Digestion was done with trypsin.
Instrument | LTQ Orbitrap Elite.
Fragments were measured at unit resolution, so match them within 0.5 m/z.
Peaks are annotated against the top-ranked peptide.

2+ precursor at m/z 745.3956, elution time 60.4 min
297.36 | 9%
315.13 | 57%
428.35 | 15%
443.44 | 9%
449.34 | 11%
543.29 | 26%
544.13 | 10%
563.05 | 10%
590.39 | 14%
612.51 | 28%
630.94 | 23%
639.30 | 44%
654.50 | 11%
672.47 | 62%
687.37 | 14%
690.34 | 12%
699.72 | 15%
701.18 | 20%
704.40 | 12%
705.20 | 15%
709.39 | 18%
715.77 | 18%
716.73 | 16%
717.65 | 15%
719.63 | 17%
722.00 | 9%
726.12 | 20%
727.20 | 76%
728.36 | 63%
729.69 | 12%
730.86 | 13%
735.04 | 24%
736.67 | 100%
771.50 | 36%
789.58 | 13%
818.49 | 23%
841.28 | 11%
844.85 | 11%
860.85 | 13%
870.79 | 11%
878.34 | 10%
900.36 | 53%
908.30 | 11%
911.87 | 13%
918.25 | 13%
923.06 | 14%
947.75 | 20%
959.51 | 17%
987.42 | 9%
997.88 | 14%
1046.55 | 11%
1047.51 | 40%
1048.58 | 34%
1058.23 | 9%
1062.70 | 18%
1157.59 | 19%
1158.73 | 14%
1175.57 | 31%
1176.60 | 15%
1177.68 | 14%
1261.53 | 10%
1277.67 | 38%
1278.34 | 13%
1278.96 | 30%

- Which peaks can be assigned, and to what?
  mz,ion
315.13,y3
428.35,y4
543.29,y5
672.47,y6
771.50,y7
900.36,y8
1047.51,y9
1277.67,y11
639.30,y11²⁺
443.44,b4
590.39,b5
818.49,b7
1062.70,b9
1175.57,b10
1157.59,b10-H2O
736.67,precursor-H2O²⁺
544.13,y5 13C
1158.73,b10-H2O 13C

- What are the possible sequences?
  LVTEFEVEDLPAK, 0.99

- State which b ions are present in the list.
  b4, b5, b7, b9 and b10.

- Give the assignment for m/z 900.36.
  The ion at m/z 900.36 is y8, corresponding to the last 8 residues (EVEDLPAK), charge 1+.

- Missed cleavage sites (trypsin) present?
  There are none.

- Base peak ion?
  The identity of the m/z 736.67 peak is precursor-H2O²⁺: the whole peptide after loss of water.